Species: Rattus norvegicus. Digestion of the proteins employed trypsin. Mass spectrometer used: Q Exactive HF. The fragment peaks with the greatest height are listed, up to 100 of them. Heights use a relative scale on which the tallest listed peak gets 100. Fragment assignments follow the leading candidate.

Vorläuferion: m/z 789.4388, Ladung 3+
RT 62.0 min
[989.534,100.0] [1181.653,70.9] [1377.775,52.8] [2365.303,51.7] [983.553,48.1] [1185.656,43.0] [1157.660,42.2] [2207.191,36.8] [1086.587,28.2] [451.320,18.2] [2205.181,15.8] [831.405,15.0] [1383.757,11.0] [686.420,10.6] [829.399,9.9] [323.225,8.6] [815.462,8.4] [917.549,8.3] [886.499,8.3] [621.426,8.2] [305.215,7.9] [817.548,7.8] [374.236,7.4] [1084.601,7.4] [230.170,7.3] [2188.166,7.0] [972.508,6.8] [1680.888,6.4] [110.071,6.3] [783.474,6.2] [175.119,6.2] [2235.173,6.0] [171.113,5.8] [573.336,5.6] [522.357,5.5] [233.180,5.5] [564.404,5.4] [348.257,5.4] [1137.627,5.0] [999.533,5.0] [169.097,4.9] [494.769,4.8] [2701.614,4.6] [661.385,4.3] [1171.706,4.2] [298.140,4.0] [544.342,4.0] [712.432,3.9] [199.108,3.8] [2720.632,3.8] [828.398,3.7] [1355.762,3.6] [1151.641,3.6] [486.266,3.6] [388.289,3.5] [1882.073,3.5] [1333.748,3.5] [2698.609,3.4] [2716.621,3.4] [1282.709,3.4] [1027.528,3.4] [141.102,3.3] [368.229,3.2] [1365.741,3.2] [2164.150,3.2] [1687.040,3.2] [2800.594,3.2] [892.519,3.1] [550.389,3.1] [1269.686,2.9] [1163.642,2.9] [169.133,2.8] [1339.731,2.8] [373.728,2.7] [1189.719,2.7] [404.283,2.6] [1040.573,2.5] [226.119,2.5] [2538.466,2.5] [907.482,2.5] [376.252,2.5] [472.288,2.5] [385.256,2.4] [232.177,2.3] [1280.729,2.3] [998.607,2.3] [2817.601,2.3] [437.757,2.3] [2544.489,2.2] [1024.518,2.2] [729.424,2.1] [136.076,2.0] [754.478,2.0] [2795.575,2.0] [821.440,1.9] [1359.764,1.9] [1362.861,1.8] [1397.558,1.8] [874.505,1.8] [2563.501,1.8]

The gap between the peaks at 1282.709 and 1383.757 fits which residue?
The gap comes to 101.048. The residue that fits is threonine (T), residue mass 101.048.

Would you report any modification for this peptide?
Yes, the following: a TMTpro tag on the N-terminus.

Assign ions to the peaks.
141.102 is int. PA-CO, 169.097 is int. PA, 171.113 is int. PT-CO, 175.119 is y1, 199.108 is int. PT, 298.140 is int. PAE, 305.215 is tag ion, 368.229 is y3-NH3, 373.728 is b4++, 385.256 is y3, 437.757 is b5++, 472.288 is y4, 486.266 is b6-H2O++, 573.336 is y5, 686.420 is y6, 729.424 is b4-NH3, 815.462 is y7, 874.505 is b5, 886.499 is y8, 972.508 is b6-NH3, 983.553 is y9, 989.534 is b6, 1084.601 is y10, 1086.587 is b7, 1157.660 is a8, 1163.642 is y11-H2O, 1181.653 is y11, 1185.656 is b8, 1280.729 is y12, 1282.709 is b9, 1355.762 is a10, 1359.764 is y13-H2O, 1365.741 is b10-H2O, 1377.775 is y13, 1383.757 is b10, 1680.888 is b13

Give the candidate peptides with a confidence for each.
(+304.21)-RVGEQDPVPTPAELTSPIR, probability 99%

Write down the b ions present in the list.
b4, b5, b6, b7, b8, b9, b10 and b13.